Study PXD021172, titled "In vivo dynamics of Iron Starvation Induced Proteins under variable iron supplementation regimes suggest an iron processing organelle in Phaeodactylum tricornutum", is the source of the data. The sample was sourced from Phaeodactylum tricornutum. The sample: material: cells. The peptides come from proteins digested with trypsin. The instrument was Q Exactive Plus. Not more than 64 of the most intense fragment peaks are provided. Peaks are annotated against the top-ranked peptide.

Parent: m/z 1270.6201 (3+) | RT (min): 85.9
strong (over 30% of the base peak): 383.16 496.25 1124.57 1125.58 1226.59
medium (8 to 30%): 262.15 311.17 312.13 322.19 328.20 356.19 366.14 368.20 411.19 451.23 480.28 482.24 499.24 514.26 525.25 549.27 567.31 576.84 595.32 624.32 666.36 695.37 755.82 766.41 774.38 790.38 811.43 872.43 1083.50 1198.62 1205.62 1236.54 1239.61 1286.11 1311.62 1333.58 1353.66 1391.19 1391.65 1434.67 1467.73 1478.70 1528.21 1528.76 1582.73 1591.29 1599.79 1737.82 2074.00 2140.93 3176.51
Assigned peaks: 480.28 (y4), 567.31 (y5), 695.37 (y6), 766.41 (y7), 1124.57 (y10), 1239.61 (y11), 1582.73 (y14), 1528.21 (y28++), 356.19 (b5), 514.26 (b7), 1286.11 (b27++), 496.25 (b7-H2O), 595.32 (b8-H2O), 666.36 (b9-H2O), 328.20 (a5)
Best match: GGGALSAVAATSSPILFLGSGEHFDDLDPFNAQSFVSK
Chance of being right: 90%
Modified residues: none
Chemical formula: C171H257N43O56
Calculated monoisotopic mass: 3808.8584 Da
Intensity explained: 31%
Cleavages seen: 10 of 37
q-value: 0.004